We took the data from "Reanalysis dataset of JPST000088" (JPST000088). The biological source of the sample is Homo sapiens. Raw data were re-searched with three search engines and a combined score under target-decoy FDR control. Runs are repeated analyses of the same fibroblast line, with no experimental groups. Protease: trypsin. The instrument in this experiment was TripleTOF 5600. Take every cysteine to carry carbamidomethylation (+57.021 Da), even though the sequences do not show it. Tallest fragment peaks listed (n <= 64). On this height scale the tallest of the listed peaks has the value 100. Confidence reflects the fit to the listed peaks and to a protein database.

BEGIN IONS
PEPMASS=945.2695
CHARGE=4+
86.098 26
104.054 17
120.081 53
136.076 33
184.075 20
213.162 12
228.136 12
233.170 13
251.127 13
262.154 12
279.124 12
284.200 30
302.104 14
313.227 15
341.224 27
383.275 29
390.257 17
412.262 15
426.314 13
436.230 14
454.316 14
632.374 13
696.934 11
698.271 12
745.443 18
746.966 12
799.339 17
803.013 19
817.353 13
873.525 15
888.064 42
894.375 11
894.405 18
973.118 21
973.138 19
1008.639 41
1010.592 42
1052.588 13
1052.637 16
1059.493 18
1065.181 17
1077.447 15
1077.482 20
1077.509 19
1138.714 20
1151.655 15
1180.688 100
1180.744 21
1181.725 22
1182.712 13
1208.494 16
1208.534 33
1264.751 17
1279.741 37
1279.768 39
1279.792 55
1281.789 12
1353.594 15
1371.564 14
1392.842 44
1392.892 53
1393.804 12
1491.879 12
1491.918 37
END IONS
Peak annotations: 390.26: y3 +SRK; 632.37: y5 +LE; 745.44: y6 +L; 873.53: y7 +Q; 1010.59: y8 +H; 1180.69: y10 +GL; 1279.74: y11 +V; 1392.84: y12 +I; 696.93: y12^2; 1491.92: y13 +V; 803.01: y14^2 +L; 888.06: y16^2 +GL; 973.12: y18^2 +GL; 1008.64: y19^2 +A; 1065.18: y20^2 +L; 1138.71: y21^2 +F; 302.10: b3 +EDG; 1077.48: b10; 1208.53: b11 +M; 1371.56: b12 +Y; 698.27: b7-H2O; 1059.49: b10-H2O; 1353.59: b12-H2O; 213.16: internal LV; 228.14: internal GLG; 284.20: internal LGL; 341.22: internal GLGL; 86.10: immonium L/I; 104.05: immonium M; 120.08: immonium F; 136.08: immonium Y
Candidate: EDGLDGETIFMYMFLAGLGLLVIVGLHQLLESRK (confident, 99%)
Matched intensity: 58%
Bonds covered: 19 of 33
Protein's organism: Homo sapiens
Measured neutral mass: 3777.049 Da